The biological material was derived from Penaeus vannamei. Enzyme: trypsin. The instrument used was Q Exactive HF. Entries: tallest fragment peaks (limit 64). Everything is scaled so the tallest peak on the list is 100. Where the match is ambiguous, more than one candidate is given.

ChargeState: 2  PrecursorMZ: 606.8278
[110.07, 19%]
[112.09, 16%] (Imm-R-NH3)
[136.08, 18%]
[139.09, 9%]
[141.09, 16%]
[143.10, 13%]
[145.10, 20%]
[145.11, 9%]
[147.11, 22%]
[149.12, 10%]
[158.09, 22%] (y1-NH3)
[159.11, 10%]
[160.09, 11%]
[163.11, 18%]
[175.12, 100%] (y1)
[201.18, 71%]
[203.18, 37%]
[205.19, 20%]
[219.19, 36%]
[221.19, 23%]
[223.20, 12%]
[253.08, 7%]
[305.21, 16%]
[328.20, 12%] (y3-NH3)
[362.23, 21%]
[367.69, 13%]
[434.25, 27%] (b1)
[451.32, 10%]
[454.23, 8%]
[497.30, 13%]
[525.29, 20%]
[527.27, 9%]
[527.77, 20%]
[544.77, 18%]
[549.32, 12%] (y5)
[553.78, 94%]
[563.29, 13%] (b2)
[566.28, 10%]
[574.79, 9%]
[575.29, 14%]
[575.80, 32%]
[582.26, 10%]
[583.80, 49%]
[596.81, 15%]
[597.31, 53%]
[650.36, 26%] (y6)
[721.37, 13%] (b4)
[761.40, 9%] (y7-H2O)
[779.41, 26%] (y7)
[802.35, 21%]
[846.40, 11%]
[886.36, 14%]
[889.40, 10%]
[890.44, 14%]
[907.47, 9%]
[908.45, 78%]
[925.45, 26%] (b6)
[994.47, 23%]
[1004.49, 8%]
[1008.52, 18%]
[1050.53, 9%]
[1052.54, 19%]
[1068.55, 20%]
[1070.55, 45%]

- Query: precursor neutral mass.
  1211.641 Da, found by subtracting 1.00728 from the m/z and multiplying the difference by 2.

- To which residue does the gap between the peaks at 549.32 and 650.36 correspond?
  Observed difference: 101.04. Matching residue: threonine (T). Residue mass: 101.05.

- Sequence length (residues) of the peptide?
  Residue count: 8.

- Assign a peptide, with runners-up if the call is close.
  {"[iTRAQ8plex]-EETGFGIR": "high"}

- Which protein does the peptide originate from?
  NAD kinase 2, mitochondrial (C7M84_009207, A0A423T7H6), residues 293 to 300.

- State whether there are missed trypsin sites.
  The peptide contains none.

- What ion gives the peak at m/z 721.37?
  m/z 721.37 = b4; the first 4 residues (EETG), charge 1+.